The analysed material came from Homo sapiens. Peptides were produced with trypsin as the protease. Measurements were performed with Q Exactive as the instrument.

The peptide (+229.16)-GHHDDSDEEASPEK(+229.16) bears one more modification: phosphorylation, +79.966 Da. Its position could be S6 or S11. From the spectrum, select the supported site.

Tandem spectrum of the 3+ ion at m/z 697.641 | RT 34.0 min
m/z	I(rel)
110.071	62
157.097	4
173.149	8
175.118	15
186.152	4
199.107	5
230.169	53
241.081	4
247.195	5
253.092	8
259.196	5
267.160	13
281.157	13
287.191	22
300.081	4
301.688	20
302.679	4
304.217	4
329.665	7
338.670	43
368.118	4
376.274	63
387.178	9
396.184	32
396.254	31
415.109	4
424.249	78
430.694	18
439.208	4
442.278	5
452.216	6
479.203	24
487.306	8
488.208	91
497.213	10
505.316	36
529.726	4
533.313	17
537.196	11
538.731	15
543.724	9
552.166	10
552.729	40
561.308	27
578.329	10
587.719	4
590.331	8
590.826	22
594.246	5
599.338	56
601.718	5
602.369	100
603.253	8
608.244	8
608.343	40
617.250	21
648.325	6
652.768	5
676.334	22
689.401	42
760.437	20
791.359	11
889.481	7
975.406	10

Position of the modification: S6. Written out: (+229.16)-GHHDDS(+79.97)DEEASPEK(+229.16). The assignment to S6 agrees with b7²⁺ at 537.196, y4 at 689.401 and y5 at 760.437, while the assignment to S11 does not.

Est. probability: 0.99
Labelled peaks: immonium H = 110.071; intact tag = 230.169; int(HD) = 253.092; a1 = 259.196; b3²⁺ = 281.157; b1 = 287.191; y3²⁺ = 301.688; b4-H2O²⁺ = 329.665; b4²⁺ = 338.670; int(HDD) = 368.118; y1 = 376.274; b5-H2O²⁺ = 387.178; b5²⁺ = 396.184; a2 = 396.254; b2 = 424.249; b6-H3PO4²⁺ = 430.694; y2-H2O = 487.306; b7-H3PO4²⁺ = 488.208; y2 = 505.316; a3 = 533.313; b7²⁺ = 537.196; b8-H3PO4²⁺ = 552.729; b3 = 561.308; b8²⁺ = 601.718; y3 = 602.369; b9-H3PO4²⁺ = 617.250; b10-H3PO4²⁺ = 652.768; b4 = 676.334; y4 = 689.401; y5 = 760.437; b5 = 791.359; y6 = 889.481; b7-H3PO4 = 975.406